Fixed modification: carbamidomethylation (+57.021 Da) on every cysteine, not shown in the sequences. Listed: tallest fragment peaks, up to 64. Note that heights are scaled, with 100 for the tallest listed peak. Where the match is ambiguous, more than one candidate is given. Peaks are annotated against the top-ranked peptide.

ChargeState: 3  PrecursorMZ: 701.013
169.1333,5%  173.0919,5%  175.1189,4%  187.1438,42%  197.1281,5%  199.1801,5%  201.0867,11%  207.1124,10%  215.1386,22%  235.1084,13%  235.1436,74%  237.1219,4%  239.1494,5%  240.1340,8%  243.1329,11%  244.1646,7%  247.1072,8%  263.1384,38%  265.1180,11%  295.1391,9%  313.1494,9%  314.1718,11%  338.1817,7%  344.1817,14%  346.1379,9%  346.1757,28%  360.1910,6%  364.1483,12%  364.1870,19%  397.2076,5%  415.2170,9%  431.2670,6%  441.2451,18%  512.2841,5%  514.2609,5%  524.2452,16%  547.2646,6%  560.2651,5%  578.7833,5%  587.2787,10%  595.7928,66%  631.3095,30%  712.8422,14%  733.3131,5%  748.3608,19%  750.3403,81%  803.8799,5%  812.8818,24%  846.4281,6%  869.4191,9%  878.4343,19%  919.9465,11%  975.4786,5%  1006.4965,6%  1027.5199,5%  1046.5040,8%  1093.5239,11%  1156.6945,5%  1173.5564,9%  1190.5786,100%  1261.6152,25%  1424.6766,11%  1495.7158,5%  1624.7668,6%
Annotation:
* 338.1817 = y2
* 524.2452 = y4
* 750.3403 = y6
* 878.4343 = y7
* 1006.4965 = y8
* 1093.5239 = y9
* 547.2646 = y9^2
* 1190.5786 = y10
* 595.7928 = y10^2
* 1261.6152 = y11
* 631.3095 = y11^2
* 1424.6766 = y12
* 712.8422 = y12^2
* 1495.7158 = y13
* 748.3608 = y13^2
* 1624.7668 = y14
* 812.8818 = y14^2
* 869.4191 = y15^2
* 919.9465 = y16^2
* 263.1384 = b2
* 364.1870 = b3
* 733.3131 = y6-17
* 1173.5564 = y10-17
* 587.2787 = y10-17^2
* 803.8799 = y14-18^2
* 346.1757 = b3-18
* 235.1436 = a2
* 173.0919 = int. EA-28
* 187.1438 = int. TI-28
* 197.1281 = int. TI-18
* 201.0867 = int. EA
* 207.1124 = int. AY-28
* 215.1386 = int. TI
* 235.1084 = int. AY
* 237.1219 = int. YT-28
* 243.1329 = int. IE
* 247.1072 = int. YT-18
* 265.1180 = int. YT
* 295.1391 = int. PSQ-18
* 313.1494 = int. PSQ
* 314.1718 = int. IEA
* 344.1817 = int. TIE
* 346.1379 = int. EAY-18
* 364.1483 = int. EAY
* 415.2170 = int. TIEA
* 441.2451 = int. PSQK
Call: VYTIEAYAPSQKPEGERY - 99%
Chemical formula: C95H141N23O31
Backbone bonds with an ion: 13 of 17
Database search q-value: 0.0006
Protein: Multifunctional fusion protein (rbcS, G9FID9)
Observed mass: 2100.017 Da
Peptide ends: one end was not made by the enzyme
Order not fixed by the main ion series: V1-Y2, P13-E14, G15-E16, R17-Y18

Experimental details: Sample: Phaeocystis antarctica. Cleaved with trypsin. The mass spectrometer used for acquisition was Q Exactive.